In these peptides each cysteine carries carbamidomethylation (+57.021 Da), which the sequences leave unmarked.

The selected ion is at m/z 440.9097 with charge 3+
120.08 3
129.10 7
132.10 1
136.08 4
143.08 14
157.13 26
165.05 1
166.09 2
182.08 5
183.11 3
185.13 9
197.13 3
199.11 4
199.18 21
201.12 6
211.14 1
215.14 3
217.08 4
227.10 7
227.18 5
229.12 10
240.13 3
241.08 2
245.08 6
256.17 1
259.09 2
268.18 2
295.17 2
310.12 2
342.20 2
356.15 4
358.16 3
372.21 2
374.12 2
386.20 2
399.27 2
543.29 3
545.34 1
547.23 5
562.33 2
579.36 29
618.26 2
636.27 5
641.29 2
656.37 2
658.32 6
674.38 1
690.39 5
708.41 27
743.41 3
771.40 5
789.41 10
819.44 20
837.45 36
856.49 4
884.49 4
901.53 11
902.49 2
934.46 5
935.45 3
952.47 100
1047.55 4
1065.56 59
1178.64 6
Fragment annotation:
136.08  imm(Y)
143.08  b2
157.13  internal-AI-CO
182.08  y1
185.13  internal-AI
199.18  internal-IL-CO
201.12  internal-LD-CO
217.08  internal-DE-CO
227.18  internal-IL
229.12  internal-LD
241.08  internal-EE-H2O
245.08  internal-DE
256.17  b3
259.09  internal-EE
295.17  y2
342.20  internal-ILD
358.16  internal-LDE
374.12  internal-DEE
543.29  internal-EEKR
562.33  y4-NH3
579.36  y4
690.39  y5-H2O
708.41  y5
819.44  y6-H2O
837.45  y6
934.46  y7-H2O
935.45  y7-NH3
952.47  y7
1047.55  y8-H2O
1065.56  y8
1178.64  y9
Top candidate: AAILDEEKRLY
How sure: confident, 99%
Chemical formula: C59H97N15O19
Monoisotopic mass: 1319.7085 Da
Bonds covered: 8 of 10
Protein: Intermediate filament protein ifb-2 (ifb-2, Q19286)
Organism: Caenorhabditis elegans
Stretches of unproven order: K8-R9

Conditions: Source species: Caenorhabditis elegans. Sample details: strain: syp-4::ha(ie29); gfp::cosa-1(meIs8); genotype: HA-tagged SYP-4, GFP-tagged COSA-1; material: meiotic nuclei from germline; time: young adult (48 hours after L1); medium: peptone-enriched nematode growth medium with E. coli OP50; treatment: bait: anti-HA antibody (SYP-4::HA); extract: anti-HA immunoprecipitation, in-gel digestion. The proteins had been digested by chymotrypsin.